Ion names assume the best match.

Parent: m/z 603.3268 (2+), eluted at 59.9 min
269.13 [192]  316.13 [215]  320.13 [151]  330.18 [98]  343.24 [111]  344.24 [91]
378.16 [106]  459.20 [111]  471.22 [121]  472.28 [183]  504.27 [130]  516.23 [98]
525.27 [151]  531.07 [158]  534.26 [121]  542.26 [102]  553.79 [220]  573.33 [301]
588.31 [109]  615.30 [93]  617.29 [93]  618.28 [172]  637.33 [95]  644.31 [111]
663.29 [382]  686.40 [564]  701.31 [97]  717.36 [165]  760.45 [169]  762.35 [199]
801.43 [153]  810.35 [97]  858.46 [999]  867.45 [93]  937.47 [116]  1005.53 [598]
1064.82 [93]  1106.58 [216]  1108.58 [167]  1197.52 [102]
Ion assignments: 343.24 (y_3 +VPK); 472.28 (y_4 +E); 573.33 (y_5 +T); 686.40 (y_6 +I); 801.43 (y_7 +D); 858.46 (y_8 +G); 1005.53 (y_9 +F); 1106.58 (y_10 +T); 553.79 (y_10^2); 330.18 (b_3-H2O)
Candidates, best first:
1. VTFGDITEVPK	0.99
Mass error: +4.2 ppm
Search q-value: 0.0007
Specificity: one end was not made by the enzyme
Residues whose order the peaks leave open: V9-K11

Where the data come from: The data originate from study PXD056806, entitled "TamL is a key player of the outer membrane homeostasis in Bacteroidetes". The sample derives from Flavobacterium johnsoniae. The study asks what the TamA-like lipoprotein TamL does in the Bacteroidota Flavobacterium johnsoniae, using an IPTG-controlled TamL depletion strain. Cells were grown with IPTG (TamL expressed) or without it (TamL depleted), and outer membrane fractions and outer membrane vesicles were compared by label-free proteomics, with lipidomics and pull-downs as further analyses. Sample details: medium: CYE medium. The proteins were cleaved with trypsin. Instrument of acquisition: timsTOF Pro.